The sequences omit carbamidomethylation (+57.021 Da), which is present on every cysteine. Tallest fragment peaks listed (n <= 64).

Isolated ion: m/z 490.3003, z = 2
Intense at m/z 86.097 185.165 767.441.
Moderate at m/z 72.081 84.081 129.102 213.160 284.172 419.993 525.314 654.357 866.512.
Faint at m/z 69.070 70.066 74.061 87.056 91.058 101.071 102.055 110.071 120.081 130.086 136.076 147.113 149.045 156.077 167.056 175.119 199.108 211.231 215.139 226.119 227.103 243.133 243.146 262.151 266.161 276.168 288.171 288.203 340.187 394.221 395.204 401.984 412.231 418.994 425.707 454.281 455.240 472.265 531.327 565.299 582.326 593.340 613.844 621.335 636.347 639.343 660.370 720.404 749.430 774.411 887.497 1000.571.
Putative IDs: {"IVLELQHK": 0.99}
PTMs: none
Elemental formula: C45H78N12O12
Monoisotopic mass: 978.5862 Da
Error: -0.2 ppm
Bond coverage: 7 of 7
Taxon: Candidatus Nitrosocaldus
Stretches of unproven order: none
Fragment annotation: 86.10 [imm(L/I)]; 767.44 [y6]; 185.17 [a2]; 213.16 [b2]; 284.17 [y2]; 72.08 [imm(V)]; 654.36 [y5]; 866.51 [y7]; 84.08 [imm(K-NH3)]; 525.31 [y4]; 129.10 [y1-H2O]; 266.16 [y2-H2O]; 110.07 [imm(H)]; 243.13 [internal-LE]; 749.43 [y6-H2O]; 147.11 [y1]; 412.23 [y3]; 215.14 [internal-LE-CO]; 101.07 [imm(Q)]; 394.22 [y3-H2O]; 395.20 [y3-NH3]; 102.06 [imm(E)]; 636.35 [y5-H2O]; 130.09 [y1-NH3]

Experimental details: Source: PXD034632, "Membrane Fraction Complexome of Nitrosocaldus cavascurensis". Taxon: Candidatus Nitrosocaldus cavascurensis. The study investigates the subunit composition of the archaeal ammonia monooxygenase (AMO) complex using blue-native PAGE complexome profiling of membrane protein complexes. This dataset covers the thermophilic ammonia-oxidizing archaeon Nitrosocaldus cavascurensis, grown as a bioreactor batch culture; selected gel bands from one membrane preparation were analysed by mass spectrometry. Sample details: material: cell membrane fraction; medium: freshwater medium with 1 mM ammonium chloride and 1 mM pyruvate; setting: bioreactor batch culture at 68 °C, pH 7.0; extract: n-dodecyl-beta-D-maltoside solubilized membrane proteins, blue-native PAGE gel bands. The protein sample was treated with trypsin for digestion. Mass spectrometer: Q Exactive HF. These are deconvoluted peaks, so an ion of higher charge, the precursor included, can appear at its 1+ m/z.